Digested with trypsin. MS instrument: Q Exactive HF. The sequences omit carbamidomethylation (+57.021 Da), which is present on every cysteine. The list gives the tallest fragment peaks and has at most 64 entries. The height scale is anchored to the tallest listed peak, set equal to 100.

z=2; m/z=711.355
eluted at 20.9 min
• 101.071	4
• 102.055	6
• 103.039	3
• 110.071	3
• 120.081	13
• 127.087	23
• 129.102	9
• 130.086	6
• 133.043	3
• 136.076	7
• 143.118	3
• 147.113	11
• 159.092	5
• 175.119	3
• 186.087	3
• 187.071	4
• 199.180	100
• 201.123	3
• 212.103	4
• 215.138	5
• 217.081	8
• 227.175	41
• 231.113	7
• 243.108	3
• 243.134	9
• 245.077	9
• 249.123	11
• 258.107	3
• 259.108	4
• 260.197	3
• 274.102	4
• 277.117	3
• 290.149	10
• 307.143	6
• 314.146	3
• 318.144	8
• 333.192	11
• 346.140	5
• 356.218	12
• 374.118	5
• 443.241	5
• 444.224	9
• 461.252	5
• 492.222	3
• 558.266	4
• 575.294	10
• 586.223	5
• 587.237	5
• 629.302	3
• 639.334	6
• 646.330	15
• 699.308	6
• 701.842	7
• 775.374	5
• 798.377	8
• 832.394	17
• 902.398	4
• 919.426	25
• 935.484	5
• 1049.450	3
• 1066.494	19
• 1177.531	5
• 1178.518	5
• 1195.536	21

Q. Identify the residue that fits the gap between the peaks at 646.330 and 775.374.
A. The spacing of 129.044 matches glutamate (E), whose residue mass is 129.043.

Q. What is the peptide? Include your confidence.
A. LIEFSGEANQWK
Conf.: 99%

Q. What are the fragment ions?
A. {"y1": 147.113, "y2": 333.192, "y3": 461.252, "y4": 575.294, "y5": 646.330, "y6": 775.374, "y7": 832.394, "y8": 919.426, "y9": 1066.494, "y10": 1195.536, "b2": 227.175, "b3": 356.218, "y1-H2O": 129.102, "y1-NH3": 130.086, "y3-H2O": 443.241, "y3-NH3": 444.224, "y4-NH3": 558.266, "y5-NH3": 629.302, "y8-NH3": 902.398, "y10-H2O": 1177.531, "y10-NH3": 1178.518, "a2": 199.180, "internal AN": 186.087, "internal GE": 187.071, "internal IE-CO": 215.138, "internal NQ": 243.108, "internal IE": 243.134, "internal EF-CO": 249.123, "internal GEA": 258.107, "internal EF-H2O": 259.108, "internal SGE": 274.102, "internal EF": 277.117, "internal ANQ": 314.146, "imm Q": 101.071, "imm E": 102.055, "imm F": 120.081, "imm W": 159.092}

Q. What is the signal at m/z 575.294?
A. m/z 575.294: y4, the last 4 residues (NQWK), charge 1+.